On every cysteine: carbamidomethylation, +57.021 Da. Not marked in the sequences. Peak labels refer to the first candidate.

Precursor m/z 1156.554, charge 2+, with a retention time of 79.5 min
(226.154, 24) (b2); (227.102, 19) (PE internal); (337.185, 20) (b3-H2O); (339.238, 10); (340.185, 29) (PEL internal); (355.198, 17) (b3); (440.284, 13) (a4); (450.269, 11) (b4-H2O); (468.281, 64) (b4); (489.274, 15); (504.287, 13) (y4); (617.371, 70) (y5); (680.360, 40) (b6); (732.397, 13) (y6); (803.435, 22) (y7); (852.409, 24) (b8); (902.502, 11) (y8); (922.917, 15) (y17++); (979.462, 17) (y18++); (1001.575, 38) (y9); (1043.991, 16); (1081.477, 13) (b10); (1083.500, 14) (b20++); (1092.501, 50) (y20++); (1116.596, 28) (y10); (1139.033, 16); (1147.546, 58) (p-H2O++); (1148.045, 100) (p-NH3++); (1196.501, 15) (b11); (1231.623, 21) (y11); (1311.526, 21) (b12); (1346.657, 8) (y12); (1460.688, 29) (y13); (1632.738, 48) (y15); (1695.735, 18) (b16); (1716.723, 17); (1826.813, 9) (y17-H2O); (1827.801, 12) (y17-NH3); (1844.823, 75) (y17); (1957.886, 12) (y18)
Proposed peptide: KPELPDGDNDDDVVADISNRK
Reliability: very high, 99%
Modified residues: none
Share of listed intensity explained: 93%
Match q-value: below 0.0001
Protein's organism: Mus musculus

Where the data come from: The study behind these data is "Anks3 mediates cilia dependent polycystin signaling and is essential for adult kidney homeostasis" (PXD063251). Sample: Mus musculus. Recorded for this sample: strain: Pkd1 flox/flox; Pax8rtTA; TetOCre; material: primary kidney cell culture; extract: anti-Anks3 immunoprecipitate, 75 kDa gel band. Digest: trypsin. MS instrument: Q Exactive Plus.